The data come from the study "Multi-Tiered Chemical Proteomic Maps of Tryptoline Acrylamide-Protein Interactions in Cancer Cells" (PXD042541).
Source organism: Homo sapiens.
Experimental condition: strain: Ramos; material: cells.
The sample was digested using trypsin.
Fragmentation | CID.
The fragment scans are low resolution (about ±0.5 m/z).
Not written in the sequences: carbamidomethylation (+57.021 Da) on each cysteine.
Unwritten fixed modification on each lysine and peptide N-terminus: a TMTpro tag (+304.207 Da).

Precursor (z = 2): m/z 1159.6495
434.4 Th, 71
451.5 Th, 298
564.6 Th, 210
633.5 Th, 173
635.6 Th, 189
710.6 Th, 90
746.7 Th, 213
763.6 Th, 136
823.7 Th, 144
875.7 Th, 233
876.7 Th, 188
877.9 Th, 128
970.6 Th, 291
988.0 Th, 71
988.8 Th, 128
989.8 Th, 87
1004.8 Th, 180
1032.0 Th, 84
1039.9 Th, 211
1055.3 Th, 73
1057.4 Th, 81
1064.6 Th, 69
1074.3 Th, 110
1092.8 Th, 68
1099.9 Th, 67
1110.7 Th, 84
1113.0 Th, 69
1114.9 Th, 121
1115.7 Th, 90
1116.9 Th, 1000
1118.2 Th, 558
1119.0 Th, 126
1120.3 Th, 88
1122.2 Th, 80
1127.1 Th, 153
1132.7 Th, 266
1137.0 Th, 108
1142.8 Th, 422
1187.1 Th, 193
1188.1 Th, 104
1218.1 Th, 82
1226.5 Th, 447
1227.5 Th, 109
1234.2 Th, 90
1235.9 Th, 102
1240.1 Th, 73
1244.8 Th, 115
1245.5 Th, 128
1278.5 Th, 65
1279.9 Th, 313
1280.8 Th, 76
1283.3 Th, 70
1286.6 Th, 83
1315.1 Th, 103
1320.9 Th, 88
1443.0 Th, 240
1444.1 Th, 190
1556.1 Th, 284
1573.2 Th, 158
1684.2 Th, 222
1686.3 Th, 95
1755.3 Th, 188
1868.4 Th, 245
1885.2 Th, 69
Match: EAQLEEQFYLQALK
Conf.: 0.99
Also possible: -
Modifications: only the fixed ones; Calculated mass: 2317.2815 Da; Mass error: +1.3 ppm; Intensity explained: 40%; Backbone bonds with an ion: 12 of 13; From protein: Serine--tRNA ligase, mitochondrial (SARS2, Q9NP81); Protein's organism: Homo sapiens
Ions assigned: 451.5 -> y1 | 564.6 -> y2 | 635.6 -> y3 | 763.6 -> y4 | 1039.9 -> y6 | 1187.1 -> y7 | 1315.1 -> y8 | 1573.2 -> y10 | 1686.3 -> y11 | 1885.2 -> y13 | 633.5 -> b3 | 746.7 -> b4 | 875.7 -> b5 | 1004.8 -> b6 | 1132.7 -> b7 | 1279.9 -> b8 | 1443.0 -> b9 | 1556.1 -> b10 | 1684.2 -> b11 | 1755.3 -> b12 | 1115.7 -> b7-NH3 | 1188.1 -> y7 iso1 | 1280.8 -> b8 iso1